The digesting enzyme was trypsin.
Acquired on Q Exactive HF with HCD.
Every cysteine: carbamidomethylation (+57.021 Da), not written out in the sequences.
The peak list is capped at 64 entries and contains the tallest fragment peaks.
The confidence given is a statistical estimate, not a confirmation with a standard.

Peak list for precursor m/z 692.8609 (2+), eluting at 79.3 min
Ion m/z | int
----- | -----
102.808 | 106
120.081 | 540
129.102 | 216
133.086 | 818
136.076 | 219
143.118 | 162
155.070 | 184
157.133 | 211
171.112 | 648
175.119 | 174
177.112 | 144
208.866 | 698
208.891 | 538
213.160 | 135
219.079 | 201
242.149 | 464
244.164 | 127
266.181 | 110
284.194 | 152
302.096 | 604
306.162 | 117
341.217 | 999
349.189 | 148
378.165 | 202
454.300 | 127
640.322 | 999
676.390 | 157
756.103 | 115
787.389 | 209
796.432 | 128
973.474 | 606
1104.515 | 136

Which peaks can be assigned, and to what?
- 349.189: y3 +MAK
- 640.322: y6 +PGH
- 787.389: y7 +F
- 973.474: y8 +W
- 171.112: b2 +AV
- 284.194: b3 +I
- 129.102: y1-H2O
- 143.118: a2
- 341.217: internal VIQ
- 120.081: imm. F

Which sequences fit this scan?
AVIQWFPGHMAK, confident

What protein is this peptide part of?
Ribosome biogenesis GTPase A (BSQ49_06300, A0A3S6QP83, Liquorilactobacillus hordei), residues 2 to 13.

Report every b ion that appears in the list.
b2 and b3.

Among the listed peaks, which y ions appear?
y3, y6, y7 and y8.